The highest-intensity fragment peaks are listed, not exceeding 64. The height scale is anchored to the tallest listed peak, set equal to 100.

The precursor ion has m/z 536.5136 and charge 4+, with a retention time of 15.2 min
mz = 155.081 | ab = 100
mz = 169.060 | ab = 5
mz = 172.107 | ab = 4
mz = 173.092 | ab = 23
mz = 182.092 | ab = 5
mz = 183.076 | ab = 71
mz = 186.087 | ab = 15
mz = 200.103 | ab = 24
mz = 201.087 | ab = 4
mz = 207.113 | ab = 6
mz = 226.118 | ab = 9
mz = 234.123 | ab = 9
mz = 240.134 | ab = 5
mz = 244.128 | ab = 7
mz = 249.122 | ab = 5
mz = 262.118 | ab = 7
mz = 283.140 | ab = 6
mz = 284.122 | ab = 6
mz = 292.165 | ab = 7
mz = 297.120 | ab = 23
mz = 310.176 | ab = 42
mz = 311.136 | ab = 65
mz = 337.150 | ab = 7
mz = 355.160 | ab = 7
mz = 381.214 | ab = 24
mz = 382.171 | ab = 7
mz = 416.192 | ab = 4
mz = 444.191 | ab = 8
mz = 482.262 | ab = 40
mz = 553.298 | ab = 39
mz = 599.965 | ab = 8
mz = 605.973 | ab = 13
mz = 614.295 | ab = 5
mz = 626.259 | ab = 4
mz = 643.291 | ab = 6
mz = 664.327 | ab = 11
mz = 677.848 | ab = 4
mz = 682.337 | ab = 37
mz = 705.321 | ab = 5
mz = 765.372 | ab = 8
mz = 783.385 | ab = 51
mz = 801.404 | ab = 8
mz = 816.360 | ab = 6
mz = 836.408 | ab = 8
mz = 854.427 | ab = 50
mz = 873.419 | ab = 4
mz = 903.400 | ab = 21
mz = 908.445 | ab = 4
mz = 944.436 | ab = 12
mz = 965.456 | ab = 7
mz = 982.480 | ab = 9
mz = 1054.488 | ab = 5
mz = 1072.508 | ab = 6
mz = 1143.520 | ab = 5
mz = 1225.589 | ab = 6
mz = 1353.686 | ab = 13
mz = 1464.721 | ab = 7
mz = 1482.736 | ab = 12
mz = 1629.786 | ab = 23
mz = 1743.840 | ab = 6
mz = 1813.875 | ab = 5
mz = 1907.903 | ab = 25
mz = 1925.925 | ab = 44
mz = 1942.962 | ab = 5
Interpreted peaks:
m/z 310.176: y2 +YK
m/z 381.214: y3 +A
m/z 482.262: y4 +T
m/z 553.298: y5 +A
m/z 682.337: y6 +E
m/z 783.385: y7 +T
m/z 854.427: y8 +A
m/z 982.480: y9 +Q
m/z 1225.589: y11 +DK
m/z 1353.686: y12 +K
m/z 1482.736: y13 +E
m/z 1629.786: y14 +F
m/z 1743.840: y15 +N
m/z 1942.962: y17 +QA
m/z 201.087: b2 +EA
m/z 292.165: y2-H2O
m/z 664.327: y6-H2O
m/z 765.372: y7-H2O
m/z 836.408: y8-H2O
m/z 965.456: y9-NH3
m/z 1464.721: y13-H2O
m/z 1925.925: y17-NH3
m/z 183.076: b2-H2O
m/z 311.136: b3-H2O
m/z 382.171: b4-H2O
m/z 643.291: b6-H2O
m/z 1143.520: b10-H2O
m/z 873.419: b16-NH3++
m/z 908.445: b17-H2O++
m/z 173.092: a2
m/z 172.107: int. AQ-CO
m/z 186.087: int. AN
m/z 200.103: int. AQ
m/z 234.123: int. NF-CO
m/z 244.128: int. KD
m/z 262.118: int. NF
Peptide call: EAQANFEKDKQATEATAYK - very strong
Molecular formula: C92H143N25O34
Calculated mass: 2142.0229 Da
Error: +1.1 ppm
Explained intensity: 69%
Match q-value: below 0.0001
Species: Sordaria macrospora
Measured neutral mass: 2142.025 Da

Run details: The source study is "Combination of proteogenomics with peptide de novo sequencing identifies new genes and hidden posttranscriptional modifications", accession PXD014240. This sample is of Sordaria macrospora origin. Sample conditions: strain: R19027 (wild type); genotype: wild type; genome: PRJNA391581; material: mycelium; time: 7 days; medium: BMM liquid medium; method: trypsin digestion, pH 8. Protease: trypsin.